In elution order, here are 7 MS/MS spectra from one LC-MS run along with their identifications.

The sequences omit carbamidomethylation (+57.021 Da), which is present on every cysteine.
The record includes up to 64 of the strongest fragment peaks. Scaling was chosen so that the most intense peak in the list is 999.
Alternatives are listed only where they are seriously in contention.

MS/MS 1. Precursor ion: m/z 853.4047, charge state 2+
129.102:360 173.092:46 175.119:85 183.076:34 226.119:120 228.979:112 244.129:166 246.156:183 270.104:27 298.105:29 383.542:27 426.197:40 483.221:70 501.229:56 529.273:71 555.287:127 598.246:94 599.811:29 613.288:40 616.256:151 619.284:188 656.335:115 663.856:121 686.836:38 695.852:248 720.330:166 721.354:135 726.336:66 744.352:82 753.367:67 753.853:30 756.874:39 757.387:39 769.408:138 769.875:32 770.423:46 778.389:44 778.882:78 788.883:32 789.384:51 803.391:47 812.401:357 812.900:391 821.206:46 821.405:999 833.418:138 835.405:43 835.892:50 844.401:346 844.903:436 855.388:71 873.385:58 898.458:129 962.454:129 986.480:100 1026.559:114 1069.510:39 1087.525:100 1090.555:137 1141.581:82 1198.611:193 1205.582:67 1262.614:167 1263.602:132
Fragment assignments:
173.092	a2
175.119	y1
183.076	b2-18
244.129	internal DK
246.156	y2
298.105	b3-18
426.197	b4-18
483.221	b5-18
501.229	b5
555.287	y5-64
598.246	b6-18
616.256	b6
619.284	y5
656.335	y6-64
663.856	y12-64^2
695.852	y12^2
720.330	y6
726.336	b7-18
744.352	b7
753.367	y13^2
788.883	y14^2
789.384	y14^2 13C
821.405	precursor-64^2
833.418	y7
844.401	precursor-18^2
844.903	precursor-18^2 13C
855.388	b8-18
898.458	y8-64
962.454	y8
986.480	b9
1026.559	y9-64
1069.510	b10-18
1087.525	b10
1090.555	y9
1141.581	y10-64
1198.611	y11-64
1205.582	y10
1262.614	y11
Matches: {"EADKGDKEITPM[Oxidation]EAR": 0.99}

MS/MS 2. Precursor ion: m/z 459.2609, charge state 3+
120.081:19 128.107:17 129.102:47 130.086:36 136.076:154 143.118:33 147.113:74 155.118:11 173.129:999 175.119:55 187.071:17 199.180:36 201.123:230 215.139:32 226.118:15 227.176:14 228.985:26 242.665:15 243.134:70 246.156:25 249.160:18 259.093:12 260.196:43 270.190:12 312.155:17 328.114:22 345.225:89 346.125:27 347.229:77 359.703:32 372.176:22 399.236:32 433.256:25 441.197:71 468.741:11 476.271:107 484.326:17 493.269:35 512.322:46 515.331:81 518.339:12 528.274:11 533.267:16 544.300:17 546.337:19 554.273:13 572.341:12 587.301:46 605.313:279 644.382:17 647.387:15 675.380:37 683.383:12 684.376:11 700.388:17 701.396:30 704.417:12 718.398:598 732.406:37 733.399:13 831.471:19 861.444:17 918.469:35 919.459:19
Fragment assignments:
136.076	imm. Y
175.119	y1
246.156	y2
270.190	b2
345.225	y3
399.236	b3
484.326	a4
512.322	b4
515.331	y5
647.387	a5
675.380	b5
683.383	y7-18
684.376	y7-17
701.396	y7
732.406	b6
861.444	b7
918.469	b8
Matches: {"LREIYGEGIVAR": 0.99}

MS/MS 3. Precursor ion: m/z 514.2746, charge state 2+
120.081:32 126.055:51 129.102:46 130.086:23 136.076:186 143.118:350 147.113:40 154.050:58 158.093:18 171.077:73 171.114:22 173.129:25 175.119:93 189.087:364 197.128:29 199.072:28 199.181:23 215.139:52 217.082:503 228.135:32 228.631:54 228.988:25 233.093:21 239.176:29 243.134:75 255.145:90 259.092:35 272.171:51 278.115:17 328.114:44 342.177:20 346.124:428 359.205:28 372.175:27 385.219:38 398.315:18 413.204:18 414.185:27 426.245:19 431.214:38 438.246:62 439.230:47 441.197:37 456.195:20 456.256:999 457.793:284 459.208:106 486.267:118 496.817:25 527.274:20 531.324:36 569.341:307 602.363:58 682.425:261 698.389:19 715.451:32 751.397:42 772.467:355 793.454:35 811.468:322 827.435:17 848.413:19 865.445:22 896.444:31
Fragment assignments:
158.093	y1-17
175.119	y1
189.087	a2
199.072	b2-18
215.139	internal EL-28
217.082	b2
228.631	y4^2
243.134	internal EL
255.145	y2-17
259.092	internal EE
272.171	y2
328.114	b3-18
342.177	y3-17
346.124	b3
359.205	y3
372.175	internal EEL
431.214	a4
438.246	y4-18
439.230	y4-17
441.197	b4-18
456.256	y4
459.208	b4
569.341	y5
682.425	y6
793.454	y7-18
811.468	y7
Matches: {"SEELLPSPR": 0.99}

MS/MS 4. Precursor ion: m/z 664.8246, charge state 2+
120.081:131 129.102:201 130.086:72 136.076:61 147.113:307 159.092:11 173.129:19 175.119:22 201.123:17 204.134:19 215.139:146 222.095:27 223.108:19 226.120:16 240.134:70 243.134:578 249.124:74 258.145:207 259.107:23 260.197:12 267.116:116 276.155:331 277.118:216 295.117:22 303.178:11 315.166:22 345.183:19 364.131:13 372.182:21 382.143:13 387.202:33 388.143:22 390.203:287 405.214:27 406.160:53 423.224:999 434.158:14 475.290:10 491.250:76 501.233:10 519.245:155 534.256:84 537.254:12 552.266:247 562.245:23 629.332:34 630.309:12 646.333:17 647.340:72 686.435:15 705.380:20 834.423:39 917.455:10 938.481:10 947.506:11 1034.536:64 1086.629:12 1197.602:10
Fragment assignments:
129.102	y1-18
130.086	y1-17
136.076	imm. Y
147.113	y1
267.116	a2
364.131	b3-18
382.143	b3
475.290	y4
705.380	y6
834.423	y7
947.506	y8
1034.536	y9
1197.602	y10
Matches: {"MYSIETENLTK": 0.90}

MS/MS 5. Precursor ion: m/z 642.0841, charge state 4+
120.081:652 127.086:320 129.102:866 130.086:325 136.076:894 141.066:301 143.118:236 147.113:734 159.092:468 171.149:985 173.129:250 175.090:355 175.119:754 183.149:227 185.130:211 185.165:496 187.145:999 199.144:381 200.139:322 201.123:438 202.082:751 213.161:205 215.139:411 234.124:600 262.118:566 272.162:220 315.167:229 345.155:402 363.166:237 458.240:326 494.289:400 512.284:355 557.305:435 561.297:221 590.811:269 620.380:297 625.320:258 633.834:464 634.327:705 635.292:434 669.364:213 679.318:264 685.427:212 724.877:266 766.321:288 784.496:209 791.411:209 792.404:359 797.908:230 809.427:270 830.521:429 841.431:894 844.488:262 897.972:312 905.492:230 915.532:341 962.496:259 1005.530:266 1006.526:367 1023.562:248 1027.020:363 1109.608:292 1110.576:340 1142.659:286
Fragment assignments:
129.102	y1-18
130.086	y1-17
147.113	y1
171.149	a2
199.144	b2
315.167	internal SNI
561.297	y4
625.320	b6-17
669.364	y12^2
724.877	y13-17^2
797.908	y14^2
841.431	y15^2
844.488	y7
897.972	y16^2
915.532	y8
962.496	y17^2
1027.020	y18^2
1109.608	y10
Matches: {"VVSNIEEISEQDLGHAALVEERK": 0.99}

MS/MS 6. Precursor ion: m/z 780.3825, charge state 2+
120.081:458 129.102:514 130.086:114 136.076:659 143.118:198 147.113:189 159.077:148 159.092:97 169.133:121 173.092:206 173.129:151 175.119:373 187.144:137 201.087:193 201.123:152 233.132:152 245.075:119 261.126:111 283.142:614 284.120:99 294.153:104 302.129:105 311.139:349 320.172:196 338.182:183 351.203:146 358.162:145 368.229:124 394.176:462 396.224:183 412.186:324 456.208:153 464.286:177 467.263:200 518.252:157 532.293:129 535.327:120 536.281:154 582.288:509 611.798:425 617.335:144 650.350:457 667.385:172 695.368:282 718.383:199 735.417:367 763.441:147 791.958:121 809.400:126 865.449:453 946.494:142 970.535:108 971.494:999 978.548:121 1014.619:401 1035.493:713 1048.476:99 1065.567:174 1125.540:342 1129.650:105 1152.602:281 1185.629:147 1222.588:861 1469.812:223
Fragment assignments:
120.081	imm. F
136.076	imm. Y
175.119	y1
283.142	a2
311.139	b2
394.176	b3-18
412.186	b3
518.252	y8^2
532.293	y4
809.400	y6
971.494	y8-64
1035.493	y8
1125.540	b9
1185.629	y10-64
Matches: {"FYTLPENYPM[Oxidation]IR": 0.99}

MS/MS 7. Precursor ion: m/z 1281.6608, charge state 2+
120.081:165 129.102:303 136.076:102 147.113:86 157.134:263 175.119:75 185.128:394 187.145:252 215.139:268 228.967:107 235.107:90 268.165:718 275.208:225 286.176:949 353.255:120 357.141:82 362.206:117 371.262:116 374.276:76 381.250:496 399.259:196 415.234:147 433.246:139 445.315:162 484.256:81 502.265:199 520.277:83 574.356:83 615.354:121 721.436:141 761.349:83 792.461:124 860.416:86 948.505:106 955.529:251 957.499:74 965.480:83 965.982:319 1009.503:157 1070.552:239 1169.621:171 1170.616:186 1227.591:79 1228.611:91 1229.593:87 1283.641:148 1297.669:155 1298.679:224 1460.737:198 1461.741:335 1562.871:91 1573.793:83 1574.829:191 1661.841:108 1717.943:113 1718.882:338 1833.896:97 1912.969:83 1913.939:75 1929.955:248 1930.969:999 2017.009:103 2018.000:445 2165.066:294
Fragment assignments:
120.081	imm. F
129.102	y1-18
136.076	imm. Y
147.113	y1
157.134	a2
185.128	b2
187.145	internal IT-28
215.139	internal IT
235.107	internal FS
268.165	b3-18
275.208	y2
286.176	b3
357.141	internal SPDG
362.206	internal TIF
371.262	a4
374.276	y3
381.250	b4-18
399.259	b4
445.315	y4
574.356	y5
615.354	b6-18
792.461	y7
955.529	y8
965.480	y17^2
1070.552	y9
1169.621	y10
1170.616	y10 13C
1297.669	y11
1298.679	y11 13C
1460.737	y12
1461.741	y12 13C
1929.955	y17
2017.009	y18
Matches: {"AITIFSPDGSLYQVDYAFEAVKK": 0.99}

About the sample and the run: The sample: organism: Metallosphaera javensis and Candidatus Micrarchaeota ARM-1; material: whole cells; treatment: co-culture with symbiont ARM-1. Protease used: trypsin. Fragmentation was carried out by HCD, with Orbitrap Exploris 480 as the instrument.